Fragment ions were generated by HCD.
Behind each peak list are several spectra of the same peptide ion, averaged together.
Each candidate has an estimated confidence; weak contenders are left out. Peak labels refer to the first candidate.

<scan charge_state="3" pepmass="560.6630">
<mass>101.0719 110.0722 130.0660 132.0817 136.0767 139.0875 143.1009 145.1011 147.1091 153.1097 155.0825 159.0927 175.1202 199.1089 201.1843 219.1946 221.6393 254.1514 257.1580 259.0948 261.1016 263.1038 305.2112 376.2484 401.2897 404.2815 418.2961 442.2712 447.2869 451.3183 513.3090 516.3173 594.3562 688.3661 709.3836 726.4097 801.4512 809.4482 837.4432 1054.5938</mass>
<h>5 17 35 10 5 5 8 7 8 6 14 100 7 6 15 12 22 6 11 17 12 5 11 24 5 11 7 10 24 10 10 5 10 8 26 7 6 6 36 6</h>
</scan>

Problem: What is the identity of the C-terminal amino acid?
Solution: R = arginine.

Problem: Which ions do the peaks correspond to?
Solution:
221.6393  b1²⁺
110.0722  imm H
257.1580  b2²⁺
305.2112  intact tag
442.2712  b1
513.3090  b2
688.3661  y6
175.1202  y1
1054.5938  y10
801.4512  y7
401.2897  y3
516.3173  y4

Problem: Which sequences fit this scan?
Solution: (itraq8)-HALPGVIGDDLLR
Estimated confidence: firm, 99%